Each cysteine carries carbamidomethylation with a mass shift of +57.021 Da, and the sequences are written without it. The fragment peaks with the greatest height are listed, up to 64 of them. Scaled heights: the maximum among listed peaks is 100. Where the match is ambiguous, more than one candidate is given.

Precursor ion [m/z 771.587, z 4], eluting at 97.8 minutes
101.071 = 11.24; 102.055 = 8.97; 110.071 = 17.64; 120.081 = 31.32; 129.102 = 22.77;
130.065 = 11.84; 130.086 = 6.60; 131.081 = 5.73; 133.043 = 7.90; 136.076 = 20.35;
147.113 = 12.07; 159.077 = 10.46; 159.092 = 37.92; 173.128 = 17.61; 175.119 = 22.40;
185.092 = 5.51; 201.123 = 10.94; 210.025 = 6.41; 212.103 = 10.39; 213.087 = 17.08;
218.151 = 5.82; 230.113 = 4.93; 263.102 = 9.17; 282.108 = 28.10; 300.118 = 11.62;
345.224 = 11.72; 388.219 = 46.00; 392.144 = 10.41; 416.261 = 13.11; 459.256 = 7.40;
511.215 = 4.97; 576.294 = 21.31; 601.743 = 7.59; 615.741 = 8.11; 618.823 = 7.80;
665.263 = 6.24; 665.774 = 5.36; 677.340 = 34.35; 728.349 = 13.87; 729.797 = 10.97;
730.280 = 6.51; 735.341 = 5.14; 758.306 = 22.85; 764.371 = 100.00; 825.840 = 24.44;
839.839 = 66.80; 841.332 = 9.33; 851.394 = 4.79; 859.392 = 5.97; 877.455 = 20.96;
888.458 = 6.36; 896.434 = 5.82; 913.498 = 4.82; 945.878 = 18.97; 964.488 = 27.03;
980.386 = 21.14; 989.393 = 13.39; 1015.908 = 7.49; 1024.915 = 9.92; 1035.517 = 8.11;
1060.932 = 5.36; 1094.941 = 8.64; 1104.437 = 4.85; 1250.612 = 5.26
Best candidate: GQDHCFYQGHVEGYPDSAASLSTCAGLR (confidence 0.99)
PTMs: only the fixed ones | Formula: C130H191N39O45S2 | Intensity explained: 68% | Backbone bonds with an ion: 15 of 27 | Taxon: Homo sapiens | Neutral mass: 3082.319 Da
What each peak is:
  101.071 Q immonium
  102.055 E immonium
  110.071 H immonium
  120.081 F immonium
  131.081 SA-CO internal
  133.043 C(cam) immonium
  136.076 Y immonium
  159.077 SA internal
  173.128 SL-CO internal
  175.119 y1
  185.092 PD-CO internal
  201.123 SL internal
  212.103 SAA-H2O internal
  213.087 PD internal
  230.113 SAA internal
  282.108 PDS-H2O internal
  300.118 PDS internal
  345.224 y3
  416.261 y4
  576.294 y5
  615.741 b10++
  677.340 y6
  729.797 b12++
  758.306 b13++
  764.371 y7
  839.839 b14++
  877.455 y8
  945.878 b16++
  964.488 y9
  980.386 b17-H2O++
  989.393 b17++
  1015.908 b18-H2O++
  1024.915 b18++
  1035.517 y10
  1094.941 b20-H2O++

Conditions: The origin of the sample is Homo sapiens. The digest was prepared with trypsin. For these spectra the fragmentation method was HCD.